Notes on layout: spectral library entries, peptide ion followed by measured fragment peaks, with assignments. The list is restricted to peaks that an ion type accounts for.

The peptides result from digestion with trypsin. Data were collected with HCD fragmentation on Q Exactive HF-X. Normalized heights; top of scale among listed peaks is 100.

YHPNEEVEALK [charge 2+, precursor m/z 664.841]
110.07 11 H immonium
129.10 10 y1-18
130.09 9 y1-17
136.08 3 Y immonium
147.11 20 y1
235.12 3 internal HP
260.20 13 y2
273.14 23 a2
301.13 100 b2
331.24 3 y3
341.15 2 internal PNE
470.20 4 internal PNEE
514.77 6 y9^2+
559.36 2 y5
574.30 3 y10-18^2+
583.31 8 y10^2+
698.31 4 internal PNEEVE
931.49 3 y8
1028.54 79 y9
Probability correct: 0.90

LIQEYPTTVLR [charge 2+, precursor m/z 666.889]
101.07 20 Q immonium
136.08 29 Y immonium
175.12 9 y1
185.17 11 internal VL-28
199.18 60 a2
213.16 20 internal VL
227.18 19 b2
230.12 7 internal QE-28
240.10 7 internal QE-18
242.15 9 internal IQ
258.11 25 internal QE
288.21 5 y2
343.72 20 y6^2+
355.24 16 b3
371.20 7 internal IQE
387.28 3 y3
403.17 5 internal QEY-18
421.18 18 internal QEY
425.25 5 y7^2+
484.28 10 b4
488.33 5 y4
534.26 4 internal IQEY
544.80 44 y9-18^2+
589.38 8 y5
669.41 3 y6-17
686.43 100 y6
849.49 48 y7
978.54 40 y8
1088.58 4 y9-18
1089.58 11 y9-17
1106.60 41 y9
Probability correct: 0.99

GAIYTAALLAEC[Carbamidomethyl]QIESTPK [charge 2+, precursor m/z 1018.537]
129.10 14 y1-18
136.08 28 Y immonium
147.11 14 y1
199.18 22 internal LL-28
226.16 10 y2-18
227.18 21 internal LL
242.15 40 b3
244.17 57 y2
345.22 24 y3
414.24 11 y4-18
432.25 24 y4
559.30 23 b6-18
561.29 28 y5
577.31 19 b6
630.34 31 b7-18
648.35 45 b7
743.42 26 b8-18
761.43 39 b8
802.44 10 y7
856.51 11 b9-18
874.52 13 b9
962.48 30 y8
1091.52 54 y9
1162.56 100 y10
1275.64 70 y11
1388.73 33 y12
1459.76 31 y13
1530.80 16 y14
Probability correct: 0.99

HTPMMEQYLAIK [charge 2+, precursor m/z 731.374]
104.05 4 M immonium
110.07 45 H immonium
129.10 30 y1-18
130.09 11 y1-17
136.08 11 Y immonium
147.11 29 y1
211.12 17 a2
239.12 100 b2
260.20 11 y2
331.24 9 y3
489.19 4 internal PMME
612.32 6 y10^2+
722.37 46 prec-18^2+
780.31 4 internal PMMEQY
864.48 5 y7
995.53 5 y8
1184.54 6 b10-18
1223.63 53 y10
Probability correct: 0.99